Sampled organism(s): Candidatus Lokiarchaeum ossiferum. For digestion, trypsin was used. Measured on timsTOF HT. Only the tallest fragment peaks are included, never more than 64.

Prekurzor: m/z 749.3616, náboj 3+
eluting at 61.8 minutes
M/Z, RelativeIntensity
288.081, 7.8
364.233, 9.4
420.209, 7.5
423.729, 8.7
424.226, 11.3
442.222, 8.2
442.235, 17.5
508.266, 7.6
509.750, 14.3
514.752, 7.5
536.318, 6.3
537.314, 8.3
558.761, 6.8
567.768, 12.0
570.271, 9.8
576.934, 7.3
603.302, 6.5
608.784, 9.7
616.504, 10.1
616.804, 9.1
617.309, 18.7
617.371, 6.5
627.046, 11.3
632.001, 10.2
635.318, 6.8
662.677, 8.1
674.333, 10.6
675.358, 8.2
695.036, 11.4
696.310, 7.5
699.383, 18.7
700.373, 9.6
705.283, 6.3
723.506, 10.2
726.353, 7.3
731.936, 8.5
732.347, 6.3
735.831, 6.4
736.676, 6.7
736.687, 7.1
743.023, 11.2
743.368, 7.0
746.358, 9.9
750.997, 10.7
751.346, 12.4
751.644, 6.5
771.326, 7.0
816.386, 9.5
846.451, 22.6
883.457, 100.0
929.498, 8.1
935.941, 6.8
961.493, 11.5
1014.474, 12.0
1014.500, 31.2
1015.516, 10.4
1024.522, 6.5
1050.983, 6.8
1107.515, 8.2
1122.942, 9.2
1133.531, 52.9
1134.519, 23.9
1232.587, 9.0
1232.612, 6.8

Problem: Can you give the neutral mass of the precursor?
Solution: 2245.063 Da, obtained as 3 × (m/z − 1.00728).

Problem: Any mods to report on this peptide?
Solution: No modifications to list.

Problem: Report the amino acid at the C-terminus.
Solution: K = lysine.

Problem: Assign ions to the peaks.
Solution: 883.457 is y7 | 442.235 is y7(2+) | 1014.500 is y8 +M | 364.233 is b3 +HLI | 536.318 is b5 +TA | 699.383 is b6 +Y | 846.451 is b7 +F | 423.729 is b7(2+) | 961.493 is b8 +D | 509.750 is b9(2+) +G | 1133.531 is b10 +D | 1232.587 is b11 +V | 616.804 is b11(2+) | 743.368 is parent-H2O(3+) | 288.081 is DGD internal

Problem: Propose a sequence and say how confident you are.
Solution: HLITAYFDGDVMPIYDFTK [0.99]

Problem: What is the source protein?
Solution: ribonucleoside-triphosphate reductase (thioredoxin) (NEF87_002930, A0ABY6HT05), residues 290 to 308.

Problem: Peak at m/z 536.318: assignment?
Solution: Peak m/z 536.318 -> b5: the first 5 residues (HLITA), charge 1+.

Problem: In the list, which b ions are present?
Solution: b3, b5, b6, b7, b8, b9, b10 and b11.

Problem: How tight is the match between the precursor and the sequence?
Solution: We calculate m/z 749.3661, so the error is -6.0 ppm.